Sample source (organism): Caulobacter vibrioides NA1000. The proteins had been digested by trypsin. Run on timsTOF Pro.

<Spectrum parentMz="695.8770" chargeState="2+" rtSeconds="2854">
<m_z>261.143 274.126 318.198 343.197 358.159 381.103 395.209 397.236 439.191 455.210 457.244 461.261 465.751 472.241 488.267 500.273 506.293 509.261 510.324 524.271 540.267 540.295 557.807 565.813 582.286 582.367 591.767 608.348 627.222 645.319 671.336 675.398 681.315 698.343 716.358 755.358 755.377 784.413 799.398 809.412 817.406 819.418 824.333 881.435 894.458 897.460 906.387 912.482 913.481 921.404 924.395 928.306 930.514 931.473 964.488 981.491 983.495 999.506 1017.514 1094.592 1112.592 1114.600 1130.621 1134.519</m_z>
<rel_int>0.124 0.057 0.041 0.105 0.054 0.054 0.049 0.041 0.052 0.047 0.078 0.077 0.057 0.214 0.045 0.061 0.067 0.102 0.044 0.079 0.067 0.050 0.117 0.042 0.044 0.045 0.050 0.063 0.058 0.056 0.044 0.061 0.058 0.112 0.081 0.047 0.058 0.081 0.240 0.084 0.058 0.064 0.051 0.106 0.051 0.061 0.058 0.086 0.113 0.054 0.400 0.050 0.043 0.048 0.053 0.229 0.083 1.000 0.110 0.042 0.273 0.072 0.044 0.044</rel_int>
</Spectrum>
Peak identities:
- 261.143: y2 +LE
- 461.261: y4 +SL
- 675.398: y6 +TI
- 343.197: b4
- 645.319: b7 +TNS
- 716.358: b8 +A
- 817.406: b9 +T
- 1017.514: b11 +IS
- 698.343: b8-H2O
- 799.398: b9-H2O
- 912.482: b10-H2O
- 999.506: b11-H2O
- 1112.592: b12-H2O
Likeliest peptide: TGALTNSATISLLE
P(correct): 99%
PTMs: none
Chemical formula: C59H103N15O23
Monoisotopic mass: 1389.7351 Da
Mass error: +3.1 ppm
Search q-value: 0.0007
Source protein: Autotransporter protein (CCNA_00290, A0A0H3C5K7)
Residues: 102-115
Species: Caulobacter vibrioides